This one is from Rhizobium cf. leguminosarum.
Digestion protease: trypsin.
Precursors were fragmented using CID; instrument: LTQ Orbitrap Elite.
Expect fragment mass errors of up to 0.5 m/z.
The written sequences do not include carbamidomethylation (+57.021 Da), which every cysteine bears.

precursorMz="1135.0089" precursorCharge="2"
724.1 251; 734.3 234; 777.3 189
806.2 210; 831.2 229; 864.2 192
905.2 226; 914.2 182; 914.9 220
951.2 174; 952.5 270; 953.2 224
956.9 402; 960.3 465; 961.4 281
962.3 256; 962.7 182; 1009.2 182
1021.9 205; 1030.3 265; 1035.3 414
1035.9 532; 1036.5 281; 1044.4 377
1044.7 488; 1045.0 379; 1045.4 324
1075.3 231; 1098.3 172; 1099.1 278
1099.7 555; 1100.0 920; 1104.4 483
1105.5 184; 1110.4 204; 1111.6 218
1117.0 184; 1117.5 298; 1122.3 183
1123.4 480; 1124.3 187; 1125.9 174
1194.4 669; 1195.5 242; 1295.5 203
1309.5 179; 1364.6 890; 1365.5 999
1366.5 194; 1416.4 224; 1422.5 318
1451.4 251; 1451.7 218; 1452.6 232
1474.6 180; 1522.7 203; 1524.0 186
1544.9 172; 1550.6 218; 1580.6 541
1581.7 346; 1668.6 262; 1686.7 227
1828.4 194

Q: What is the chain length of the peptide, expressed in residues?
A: Number of residues: 21.

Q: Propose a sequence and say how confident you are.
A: GGKPTFAGDEYAGLSESCLFY
Conf.: very strong, 99%

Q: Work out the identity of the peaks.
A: b9 at 831.2, y7 at 905.2, b10 at 960.3, b10+i at 961.4, b20²⁺ at 1044.4, y9 at 1075.3, b11 at 1123.4, b11+i at 1124.3, parent-H2O²⁺ at 1125.9, b12 at 1194.4, b12+i at 1195.5, y11 at 1309.5, b14 at 1364.6, b15 at 1451.7, b15+i at 1452.6, b16 at 1580.6, b16+i at 1581.7

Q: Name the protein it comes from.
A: Glutamine synthetase (glnA, P09826, Rhizobium leguminosarum), residues 278 to 298; the same sequence is also encoded elsewhere (other genes: 1).

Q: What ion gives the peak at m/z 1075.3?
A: The peak at m/z 1075.3 is y9: the last 9 residues (GLSESCLFY), charge 1+.

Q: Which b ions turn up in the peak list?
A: b9, b10, b11, b12, b14, b15, b16 and b20.

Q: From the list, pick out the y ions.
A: y7, y9 and y11.